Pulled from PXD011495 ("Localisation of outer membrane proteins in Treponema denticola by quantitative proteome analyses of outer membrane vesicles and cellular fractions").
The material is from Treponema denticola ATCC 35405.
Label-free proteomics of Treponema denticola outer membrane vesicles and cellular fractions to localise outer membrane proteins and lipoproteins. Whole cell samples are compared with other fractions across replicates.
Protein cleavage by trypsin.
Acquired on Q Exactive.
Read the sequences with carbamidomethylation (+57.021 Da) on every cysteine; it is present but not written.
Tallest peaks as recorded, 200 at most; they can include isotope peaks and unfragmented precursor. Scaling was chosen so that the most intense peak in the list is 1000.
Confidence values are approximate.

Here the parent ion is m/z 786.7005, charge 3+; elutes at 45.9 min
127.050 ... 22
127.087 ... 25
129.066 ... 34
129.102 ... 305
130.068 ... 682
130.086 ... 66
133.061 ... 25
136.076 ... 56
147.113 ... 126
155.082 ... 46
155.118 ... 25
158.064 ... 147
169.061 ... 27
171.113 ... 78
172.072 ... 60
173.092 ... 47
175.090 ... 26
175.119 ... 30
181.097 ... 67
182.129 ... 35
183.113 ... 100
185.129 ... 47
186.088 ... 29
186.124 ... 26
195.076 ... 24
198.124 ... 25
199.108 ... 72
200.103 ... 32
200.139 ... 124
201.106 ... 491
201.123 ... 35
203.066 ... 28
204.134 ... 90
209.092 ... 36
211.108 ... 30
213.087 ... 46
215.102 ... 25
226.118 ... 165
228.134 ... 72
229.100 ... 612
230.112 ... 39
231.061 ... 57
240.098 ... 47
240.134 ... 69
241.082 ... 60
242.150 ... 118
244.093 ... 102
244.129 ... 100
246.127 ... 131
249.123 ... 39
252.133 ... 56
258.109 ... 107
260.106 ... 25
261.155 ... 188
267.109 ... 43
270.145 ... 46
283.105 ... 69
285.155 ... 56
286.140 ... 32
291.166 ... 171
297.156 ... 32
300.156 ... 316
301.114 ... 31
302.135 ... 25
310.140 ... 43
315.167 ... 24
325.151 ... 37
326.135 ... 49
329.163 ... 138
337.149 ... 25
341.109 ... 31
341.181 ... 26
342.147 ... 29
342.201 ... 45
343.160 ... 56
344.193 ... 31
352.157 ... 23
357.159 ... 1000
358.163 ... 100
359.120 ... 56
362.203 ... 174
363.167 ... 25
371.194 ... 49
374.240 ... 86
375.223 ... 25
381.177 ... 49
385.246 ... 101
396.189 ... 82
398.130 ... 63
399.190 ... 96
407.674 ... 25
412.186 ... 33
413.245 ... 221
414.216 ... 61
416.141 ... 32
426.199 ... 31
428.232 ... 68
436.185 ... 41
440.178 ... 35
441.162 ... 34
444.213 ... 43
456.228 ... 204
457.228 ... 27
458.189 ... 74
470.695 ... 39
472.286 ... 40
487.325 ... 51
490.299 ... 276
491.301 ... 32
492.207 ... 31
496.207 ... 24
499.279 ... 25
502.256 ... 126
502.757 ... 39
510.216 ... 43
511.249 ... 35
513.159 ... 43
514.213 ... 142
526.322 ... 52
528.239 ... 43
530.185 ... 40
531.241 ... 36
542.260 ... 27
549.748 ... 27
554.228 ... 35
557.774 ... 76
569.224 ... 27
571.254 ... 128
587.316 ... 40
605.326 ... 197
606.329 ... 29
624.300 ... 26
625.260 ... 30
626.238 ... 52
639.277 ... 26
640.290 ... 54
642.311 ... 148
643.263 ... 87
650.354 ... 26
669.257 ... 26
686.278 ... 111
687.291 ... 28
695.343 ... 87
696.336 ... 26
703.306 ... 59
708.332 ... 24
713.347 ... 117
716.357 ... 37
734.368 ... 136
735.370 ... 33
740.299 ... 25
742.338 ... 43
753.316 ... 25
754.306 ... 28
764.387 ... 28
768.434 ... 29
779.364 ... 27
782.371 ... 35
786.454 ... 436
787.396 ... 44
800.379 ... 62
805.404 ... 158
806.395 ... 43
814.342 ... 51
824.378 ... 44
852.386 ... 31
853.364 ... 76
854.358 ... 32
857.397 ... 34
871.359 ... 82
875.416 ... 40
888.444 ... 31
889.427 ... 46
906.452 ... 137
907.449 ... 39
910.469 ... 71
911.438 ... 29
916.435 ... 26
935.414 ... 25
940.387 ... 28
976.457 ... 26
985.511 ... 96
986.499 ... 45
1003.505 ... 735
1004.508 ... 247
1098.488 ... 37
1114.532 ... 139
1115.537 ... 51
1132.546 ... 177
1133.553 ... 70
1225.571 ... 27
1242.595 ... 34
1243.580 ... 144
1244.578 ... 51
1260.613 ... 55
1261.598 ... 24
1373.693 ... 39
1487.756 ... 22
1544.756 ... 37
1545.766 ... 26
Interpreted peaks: y1-18 = 129.102; a1 = 130.068; y1-17 = 130.086; y1 = 147.113; b1 = 158.064; internal-PT-28 = 171.113; internal-GN = 172.072; y4-17^2 = 173.092; internal-PT-18 = 181.097; internal-QG = 186.088; y2-18 = 186.124; internal-PT = 199.108; internal-AQ = 200.103; internal-KA = 200.139; a2 = 201.106; internal-DD-28 = 203.066; y2 = 204.134; internal-VD = 215.102; internal-QV = 228.134; b2 = 229.100; internal-QE-28 = 230.112; internal-DD = 231.061; internal-QE-18 = 240.098; internal-LQ = 242.150; internal-DQ = 244.093; internal-DK = 244.129; internal-PTA-18 = 252.133; internal-QE = 258.109; internal-PTA = 270.145; internal-GNL = 285.155; y3 = 291.166; internal-DQG = 301.114; internal-TAE = 302.135; internal-DKA = 315.167; a3 = 329.163; internal-QVD = 343.160; y4-18 = 344.193; b3 = 357.159; b3+i = 358.163; internal-DDQ = 359.120; y4 = 362.203; internal-LQE = 371.194; internal-EPTA = 399.190; internal-DDQG = 416.141; a4 = 428.232; b4 = 456.228; b4+i = 457.228; internal-QVDD = 458.189; y5-18 = 472.286; y5 = 490.299; y5+i = 491.301; y10^2 = 502.256; y10^2+i = 502.757; internal-PTAED = 514.213; b5-17 = 554.228; y11-18^2 = 557.774; b5 = 571.254; y6-18 = 587.316; y6 = 605.326; y6+i = 606.329; internal-PTAEDK = 642.311; b6-17 = 669.257; b6 = 686.278; y7-18 = 716.357; y7 = 734.368; y7+i = 735.370; y8 = 805.404; b7 = 814.342; b8 = 871.359; y9-18 = 888.444; y9-17 = 889.427; y9 = 906.452; y9+i = 907.449; y10 = 1003.505; y10+i = 1004.508; b10 = 1098.488; y11-18 = 1114.532; y11-18+i = 1115.537; y11 = 1132.546; y11+i = 1133.553; y12-18 = 1242.595; y12-17 = 1243.580; y12-17+i = 1244.578; y12 = 1260.613; y13 = 1373.693; y15 = 1544.756; y15+i = 1545.766
Best hit: [+26.0157]-MAQVDDQGNLQEPTAEDKASGK
Conf.: 90%
Other contenders: nothing close
Mods: an acetaldehyde adduct on the N-terminus
Bond coverage: 21 of 21
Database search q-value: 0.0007
Protein's organism: Treponema denticola
Order not fixed by the main ion series: none